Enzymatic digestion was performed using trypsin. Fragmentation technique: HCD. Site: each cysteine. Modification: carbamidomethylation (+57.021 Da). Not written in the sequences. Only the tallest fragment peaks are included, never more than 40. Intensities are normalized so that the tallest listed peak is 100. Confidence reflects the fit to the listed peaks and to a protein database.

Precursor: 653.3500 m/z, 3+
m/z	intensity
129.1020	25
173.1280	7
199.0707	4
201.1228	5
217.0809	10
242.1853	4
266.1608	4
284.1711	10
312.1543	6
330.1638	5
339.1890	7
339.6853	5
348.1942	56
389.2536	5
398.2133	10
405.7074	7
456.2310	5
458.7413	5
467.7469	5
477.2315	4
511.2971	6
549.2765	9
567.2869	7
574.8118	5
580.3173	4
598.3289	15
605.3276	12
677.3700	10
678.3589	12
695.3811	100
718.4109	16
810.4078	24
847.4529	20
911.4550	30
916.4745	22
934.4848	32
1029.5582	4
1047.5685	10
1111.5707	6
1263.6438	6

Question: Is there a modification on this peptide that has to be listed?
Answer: Modifications to report: none.

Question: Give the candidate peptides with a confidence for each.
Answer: KLFSELESLTDPSLNHK
Confidence: 90%

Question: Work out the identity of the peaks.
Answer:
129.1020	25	y1-H2O
173.1280	7	int SL-CO
199.0707	4	int SE-H2O
201.1228	5	int SL
217.0809	10	int SE
242.1853	4	b2
266.1608	4	y2-H2O
284.1711	10	y2
312.1543	6	int SEL-H2O
330.1638	5	int SEL
339.1890	7	y6-H2O 2+
339.6853	5	none
348.1942	56	y6 2+
389.2536	5	b3
398.2133	10	y3
405.7074	7	y7 2+
456.2310	5	y8 2+
458.7413	5	b8-H2O 2+
467.7469	5	b8 2+
477.2315	4	int LFSE
511.2971	6	y4
549.2765	9	int PSLNH
567.2869	7	none
574.8118	5	b10 2+
580.3173	4	y5-H2O
598.3289	15	y5
605.3276	12	b5
677.3700	10	y6-H2O
678.3589	12	y6-NH3
695.3811	100	y6
718.4109	16	b6
810.4078	24	y7
847.4529	20	b7
911.4550	30	y8
916.4745	22	b8-H2O
934.4848	32	b8
1029.5582	4	b9-H2O
1047.5685	10	b9
1111.5707	6	y10
1263.6438	6	b11

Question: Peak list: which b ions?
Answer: b2, b3, b5, b6, b7, b8, b9, b10 and b11.

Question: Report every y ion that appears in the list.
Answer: y2, y3, y4, y5, y6, y7, y8 and y10.

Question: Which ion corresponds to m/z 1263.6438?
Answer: At m/z 1263.6438: b11, corresponding to the first 11 residues (KLFSELESLTD), charge 1+.

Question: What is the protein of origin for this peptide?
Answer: Rap guanine nucleotide exchange factor 5 (RAPGEF5, Q92565), residues 464 to 480.